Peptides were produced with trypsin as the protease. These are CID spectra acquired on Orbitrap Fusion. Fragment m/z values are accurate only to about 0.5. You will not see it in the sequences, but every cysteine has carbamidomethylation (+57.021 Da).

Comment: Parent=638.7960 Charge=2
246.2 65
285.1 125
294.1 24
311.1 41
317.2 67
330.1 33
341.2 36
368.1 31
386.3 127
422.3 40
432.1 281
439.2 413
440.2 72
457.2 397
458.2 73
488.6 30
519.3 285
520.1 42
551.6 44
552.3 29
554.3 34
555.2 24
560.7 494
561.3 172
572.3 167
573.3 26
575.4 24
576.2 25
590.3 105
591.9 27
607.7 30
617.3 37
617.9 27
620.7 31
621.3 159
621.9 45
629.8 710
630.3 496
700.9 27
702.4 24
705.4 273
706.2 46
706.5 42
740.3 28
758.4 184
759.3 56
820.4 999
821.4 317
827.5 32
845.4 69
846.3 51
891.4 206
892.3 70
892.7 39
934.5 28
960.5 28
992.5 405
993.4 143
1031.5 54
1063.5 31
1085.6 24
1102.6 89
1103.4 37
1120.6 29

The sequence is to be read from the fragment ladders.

The 2+ precursor at m/z 638.7960 corresponds to a neutral mass of 1275.577 Da.

y series from the C-terminal end, starting value H2O + H+ (19.018):
y2 246.2: +227.2 = a gap that could be A + R, or K/Q + V, or L/I + N
y3 317.2: +71.0 = A
y4 432.1: +114.9 = D
y5 519.3: +87.2 = S
y6 705.4: +186.1 = W
y7 820.4: +115.0 = D
y8 891.4: +71.0 = A
y9 992.5: +101.1 = T
y10 1120.6: +128.1 = K/Q
Taking the last y ion from MH+ leaves 156.0 = a gap that could be R, or G + V

From a start of one proton (1.007), the b ions read from the N-terminal end:
b ion 285.1: +284.1 = a gap that could be F + H, or H + M(+15.99), or K/Q + R
b ion 386.3: +101.2 = T
b ion 457.2: +70.9 = A
b ion 572.3: +115.1 = D
b ion 758.4: +186.1 = W
b ion 845.4: +87.0 = S
b ion 960.5: +115.1 = D
b ion 1031.5: +71.0 = A
b ion 1102.6: +71.1 = A
What is left from the last b ion to MH+ less water: 156.0 = R

Sequence with mass gaps: [156.0](K/Q)TADWSDAAR.

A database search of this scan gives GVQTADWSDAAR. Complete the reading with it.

GV weighs 156.090, for the gap of 156.0.
Peptide mass: 1275.584 Da (calculated).

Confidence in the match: 99%
Peak labels: 246.2 = y2, 285.1 = b3, 317.2 = y3, 368.1 = b4-H2O, 386.3 = b4, 432.1 = y4, 439.2 = b5-H2O, 457.2 = b5, 458.2 = b5 M+1, 519.3 = y5, 520.1 = y5 M+1, 554.3 = b6-H2O, 560.7 = y10++, 572.3 = b6, 573.3 = b6 M+1, 629.8 = precursor-H2O++, 705.4 = y6, 740.3 = b7-H2O, 758.4 = b7, 759.3 = b7 M+1, 820.4 = y7, 821.4 = y7 M+1, 845.4 = b8, 891.4 = y8, 892.3 = y8 M+1, 960.5 = b9, 992.5 = y9, 993.4 = y9 M+1, 1031.5 = b10, 1102.6 = b11, 1120.6 = y10